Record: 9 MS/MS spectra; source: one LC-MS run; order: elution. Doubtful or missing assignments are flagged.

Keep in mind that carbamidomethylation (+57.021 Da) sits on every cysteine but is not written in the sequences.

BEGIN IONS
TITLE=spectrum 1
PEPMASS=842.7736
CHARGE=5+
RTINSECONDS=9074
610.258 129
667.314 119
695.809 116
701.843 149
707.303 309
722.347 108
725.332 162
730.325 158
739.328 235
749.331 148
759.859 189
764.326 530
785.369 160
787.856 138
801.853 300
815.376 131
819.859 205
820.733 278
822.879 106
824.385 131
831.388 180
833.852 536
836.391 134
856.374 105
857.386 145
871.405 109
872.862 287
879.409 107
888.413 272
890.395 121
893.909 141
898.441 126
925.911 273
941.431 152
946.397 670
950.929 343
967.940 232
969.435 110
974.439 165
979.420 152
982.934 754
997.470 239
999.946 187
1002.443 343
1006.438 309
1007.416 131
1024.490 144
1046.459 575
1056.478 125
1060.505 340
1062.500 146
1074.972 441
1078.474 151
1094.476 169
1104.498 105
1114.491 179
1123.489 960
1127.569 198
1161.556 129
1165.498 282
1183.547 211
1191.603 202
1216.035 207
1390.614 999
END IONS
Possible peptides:
#1 (+42.01)-M(+15.99)EQASEERPHFEHIANPGSLFGCHPQSAGWGPSTCDK (highly likely)
Peak assignments: y5 at 610.258; y13^2 at 695.809; y6 at 707.303; y21^3 at 749.331; y7 at 764.326; b13^2 at 833.852; y16^2 at 872.862; b14^2 at 890.395; b15^2 at 925.911; y17^2 at 946.397; b16^2 at 982.934; y9 at 1007.416; y19^2 at 1046.459; y20^2 at 1074.972; y10 at 1078.474; b19-H2O^2 at 1094.476; y21-H2O^2 at 1114.491; y21^2 at 1123.489; y11 at 1165.498; y23^2 at 1216.035; y13 at 1390.614

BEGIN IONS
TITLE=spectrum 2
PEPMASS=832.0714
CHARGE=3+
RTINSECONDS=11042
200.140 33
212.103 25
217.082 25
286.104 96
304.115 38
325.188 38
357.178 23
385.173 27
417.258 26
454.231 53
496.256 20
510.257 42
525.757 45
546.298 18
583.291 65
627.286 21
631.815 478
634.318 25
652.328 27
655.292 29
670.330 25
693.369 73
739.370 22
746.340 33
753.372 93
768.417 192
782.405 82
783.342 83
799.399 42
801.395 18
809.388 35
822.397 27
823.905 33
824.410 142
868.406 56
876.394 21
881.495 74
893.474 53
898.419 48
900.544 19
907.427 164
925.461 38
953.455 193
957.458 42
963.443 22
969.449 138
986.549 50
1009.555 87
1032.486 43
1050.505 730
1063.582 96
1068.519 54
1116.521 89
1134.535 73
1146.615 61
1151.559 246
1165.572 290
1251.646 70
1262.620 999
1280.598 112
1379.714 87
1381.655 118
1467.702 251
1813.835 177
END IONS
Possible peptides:
#1 NLPNLEPTFSTETPEMFEGGKR (almost certain)
Peak assignments: a2 at 200.140; b3 at 325.188; NLE internal at 357.178; y4 at 417.258; PNLE internal at 454.231; y9^2 at 525.757; y5 at 546.298; PNLEPT internal at 652.328; y6 at 693.369; y7 at 824.410; y16-H2O^2 at 898.419; y16^2 at 907.427; y8 at 953.455; y17-NH3^2 at 963.443; y9-H2O at 1032.486; y9 at 1050.505; y10-NH3 at 1134.535; y10 at 1151.559; y11 at 1280.598; y12 at 1381.655; y16 at 1813.835
Probably mixed in: SESVPPVTDWAWYK (2+), giving b2 at 217.082; b3 at 304.115; y3 at 496.256; y5 at 753.372; y6 at 868.406; y7 at 969.449; y8 at 1068.519; y9 at 1165.572; y10 at 1262.620

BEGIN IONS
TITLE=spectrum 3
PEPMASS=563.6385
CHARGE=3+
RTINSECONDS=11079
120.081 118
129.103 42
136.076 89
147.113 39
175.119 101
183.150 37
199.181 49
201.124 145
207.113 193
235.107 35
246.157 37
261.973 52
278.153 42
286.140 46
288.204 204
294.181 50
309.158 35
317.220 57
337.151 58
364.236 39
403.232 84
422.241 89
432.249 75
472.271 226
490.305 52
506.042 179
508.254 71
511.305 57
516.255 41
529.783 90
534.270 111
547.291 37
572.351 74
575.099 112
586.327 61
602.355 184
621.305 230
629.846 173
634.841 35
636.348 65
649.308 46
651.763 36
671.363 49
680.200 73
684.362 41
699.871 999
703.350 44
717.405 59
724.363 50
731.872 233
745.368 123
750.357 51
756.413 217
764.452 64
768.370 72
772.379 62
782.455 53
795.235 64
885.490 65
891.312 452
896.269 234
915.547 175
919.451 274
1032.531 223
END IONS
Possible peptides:
#1 LLGM(+15.99)SLDALIRDEAR (highly likely)
Peak assignments: y1 at 175.119; a2 at 199.181; y2 at 246.157; y8^2 at 472.271; y9^2 at 529.783; y10^2 at 586.327; y11^2 at 629.846; y13-CH4SO^2 at 699.871; y13^2 at 731.872

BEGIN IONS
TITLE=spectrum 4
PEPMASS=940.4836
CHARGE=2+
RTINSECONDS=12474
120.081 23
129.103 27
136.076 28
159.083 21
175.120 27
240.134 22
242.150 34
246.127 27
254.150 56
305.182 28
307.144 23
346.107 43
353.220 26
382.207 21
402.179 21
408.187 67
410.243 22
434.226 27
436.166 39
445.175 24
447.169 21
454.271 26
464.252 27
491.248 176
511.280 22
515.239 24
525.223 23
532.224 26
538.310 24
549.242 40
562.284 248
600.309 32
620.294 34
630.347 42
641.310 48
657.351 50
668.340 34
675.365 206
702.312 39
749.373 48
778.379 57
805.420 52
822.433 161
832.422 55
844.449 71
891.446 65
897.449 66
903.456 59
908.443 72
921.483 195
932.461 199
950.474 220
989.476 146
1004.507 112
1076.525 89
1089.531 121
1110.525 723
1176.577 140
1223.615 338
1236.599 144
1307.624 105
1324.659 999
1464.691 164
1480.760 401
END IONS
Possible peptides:
#1 GTIQGVTLCQFLAGEASK (almost certain)
Peak assignments: Imm-F at 120.081; y1-H2O at 129.103; IQ internal at 242.150; b3-H2O at 254.150; y3 at 305.182; b4-H2O at 382.207; LCQ internal at 402.179; y4 at 434.226; CQF internal at 436.166; y5 at 491.248; y6 at 562.284; b7 at 657.351; y7 at 675.365; y8-NH3 at 805.420; y8 at 822.433; y17-NH3^2 at 903.456; y10 at 1110.525; y11 at 1223.615; y12-NH3 at 1307.624; y12 at 1324.659; y14 at 1480.760

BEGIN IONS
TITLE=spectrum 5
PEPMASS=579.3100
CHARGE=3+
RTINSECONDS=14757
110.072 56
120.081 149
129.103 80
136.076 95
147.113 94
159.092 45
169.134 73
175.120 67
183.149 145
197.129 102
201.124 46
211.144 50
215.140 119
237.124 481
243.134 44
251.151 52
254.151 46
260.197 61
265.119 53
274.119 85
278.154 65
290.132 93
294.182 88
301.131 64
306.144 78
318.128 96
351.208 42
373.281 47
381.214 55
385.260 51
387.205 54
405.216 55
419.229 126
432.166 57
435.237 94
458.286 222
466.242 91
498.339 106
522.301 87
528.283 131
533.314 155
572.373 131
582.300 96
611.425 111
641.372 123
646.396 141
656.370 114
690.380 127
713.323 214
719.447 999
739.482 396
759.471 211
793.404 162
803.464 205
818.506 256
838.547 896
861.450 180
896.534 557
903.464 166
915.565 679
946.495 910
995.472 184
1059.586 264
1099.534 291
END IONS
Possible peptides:
#1 TYFGEELHIICILK (almost certain)
Peak assignments: Imm-H at 110.072; Imm-F at 120.081; y1-H2O at 129.103; Imm-Y at 136.076; y1 at 147.113; a2 at 237.124; y2 at 260.197; b2 at 265.119; y3 at 373.281; y4 at 533.314; y5 at 646.396; y6 at 759.471; y7 at 896.534

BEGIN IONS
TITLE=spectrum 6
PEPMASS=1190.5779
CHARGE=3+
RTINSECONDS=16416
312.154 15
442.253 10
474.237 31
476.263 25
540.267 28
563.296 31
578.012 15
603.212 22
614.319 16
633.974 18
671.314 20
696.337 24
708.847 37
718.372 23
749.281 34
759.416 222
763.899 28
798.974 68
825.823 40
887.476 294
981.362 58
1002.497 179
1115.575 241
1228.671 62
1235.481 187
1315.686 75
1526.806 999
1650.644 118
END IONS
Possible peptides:
#1 VDKDGNCDTTEPVDLDGVLPNSILDGAPVSPFGR (highly likely)
Peak assignments: PVD internal at 312.154; y4 at 476.263; PVDLD internal at 540.267; y5 at 563.296; y7 at 759.416; y15^2 at 763.899; y9 at 887.476; y10 at 1002.497; y11 at 1115.575; y12 at 1228.671; b11 at 1235.481; y13 at 1315.686; y15 at 1526.806

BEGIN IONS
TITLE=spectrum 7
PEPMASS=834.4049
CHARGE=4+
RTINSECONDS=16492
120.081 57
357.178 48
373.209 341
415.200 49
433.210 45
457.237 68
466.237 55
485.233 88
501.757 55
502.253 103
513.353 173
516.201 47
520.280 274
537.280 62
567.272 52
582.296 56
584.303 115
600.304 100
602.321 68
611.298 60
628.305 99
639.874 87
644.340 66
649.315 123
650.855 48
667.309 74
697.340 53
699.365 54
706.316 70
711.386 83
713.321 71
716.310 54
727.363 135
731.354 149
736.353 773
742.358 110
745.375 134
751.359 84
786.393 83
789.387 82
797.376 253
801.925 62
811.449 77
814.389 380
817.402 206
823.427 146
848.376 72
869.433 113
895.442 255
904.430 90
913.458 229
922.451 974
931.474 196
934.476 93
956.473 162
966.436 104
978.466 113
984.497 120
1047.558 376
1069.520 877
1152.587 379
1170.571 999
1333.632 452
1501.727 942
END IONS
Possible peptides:
#1 SVTSQVETVAAQVSEETSPAYTFSVSEFPEK (highly likely)
Peak assignments: Imm-F at 120.081; b4-H2O at 357.178; y3 at 373.209; PAYT internal at 433.210; b5-H2O at 485.233; y4 at 520.280; b6-H2O at 584.303; b6 at 602.321; y5 at 649.315; y11^2 at 667.309; b7 at 731.354; y6 at 736.353; y13-H2O^2 at 742.358; y13^2 at 751.359; b8-H2O at 814.389; y7-H2O at 817.402; y8-H2O at 904.430; b9-H2O at 913.458; y8 at 922.451; b9 at 931.474; b10-H2O at 984.497; y9 at 1069.520; y10 at 1170.571; y11 at 1333.632; y13 at 1501.727

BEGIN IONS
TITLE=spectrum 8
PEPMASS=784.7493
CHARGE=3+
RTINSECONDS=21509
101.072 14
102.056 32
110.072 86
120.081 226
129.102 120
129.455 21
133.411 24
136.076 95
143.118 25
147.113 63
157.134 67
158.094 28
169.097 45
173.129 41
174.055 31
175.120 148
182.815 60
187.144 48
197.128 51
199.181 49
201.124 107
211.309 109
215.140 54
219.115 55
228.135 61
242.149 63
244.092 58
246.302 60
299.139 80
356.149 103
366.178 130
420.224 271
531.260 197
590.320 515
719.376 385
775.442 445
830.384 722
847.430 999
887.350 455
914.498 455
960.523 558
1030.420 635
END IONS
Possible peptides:
#1 LLM(+15.99)PYLNEAIFALQEGISSAR (highly likely)
Peak assignments: Imm-Q at 101.072; Imm-E at 102.056; Imm-F at 120.081; Imm-Y at 136.076; y1-NH3 at 158.094; IS-CO internal at 173.129; y1 at 175.120; a2 at 199.181; IS internal at 201.124; FA internal at 219.115; LN internal at 228.135; y4 at 420.224; y6 at 590.320; y7 at 719.376; y8 at 847.430; y9 at 960.523

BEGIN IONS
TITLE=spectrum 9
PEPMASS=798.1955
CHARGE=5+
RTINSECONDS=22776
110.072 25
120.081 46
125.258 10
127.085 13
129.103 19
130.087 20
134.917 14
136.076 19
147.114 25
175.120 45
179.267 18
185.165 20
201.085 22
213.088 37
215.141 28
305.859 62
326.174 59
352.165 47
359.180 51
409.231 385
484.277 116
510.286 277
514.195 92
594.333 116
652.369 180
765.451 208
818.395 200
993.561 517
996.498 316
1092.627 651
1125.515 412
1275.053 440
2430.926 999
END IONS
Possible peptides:
#1 SPTVVPAILDVLVAMGAEPDVQGGGPEDFEEDELTPHR (about even)
Peak assignments: Imm-H at 110.072; Imm-F at 120.081; y1 at 175.120; AE internal at 201.085; PD internal at 213.088; LT internal at 215.141; y3 at 409.231; b5 at 484.277; y4 at 510.286; b7 at 652.369; b8 at 765.451; b10 at 993.561; b11 at 1092.627; y9 at 1125.515

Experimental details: The study covers Homo sapiens and Toxoplasma gondii RH. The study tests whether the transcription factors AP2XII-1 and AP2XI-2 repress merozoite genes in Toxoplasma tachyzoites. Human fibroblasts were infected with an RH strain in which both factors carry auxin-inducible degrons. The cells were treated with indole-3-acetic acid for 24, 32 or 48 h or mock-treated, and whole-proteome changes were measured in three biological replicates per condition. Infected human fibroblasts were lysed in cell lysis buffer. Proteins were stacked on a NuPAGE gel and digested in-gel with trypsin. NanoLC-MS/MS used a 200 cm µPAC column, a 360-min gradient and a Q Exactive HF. Experimental condition: strain: RH AP2XII-1 mAID / AP2XI-2 mAID; material: infected human foreskin fibroblast cells; genotype: AP2XII-1 and AP2XI-2 conditional double knockdown (auxin-inducible degron); treatment: indole-3-acetic acid (AP2 depletion); time: 48 h; medium: DMEM with 10% fetal bovine serum. Digestion was done with trypsin. Instrument used: Q Exactive HF.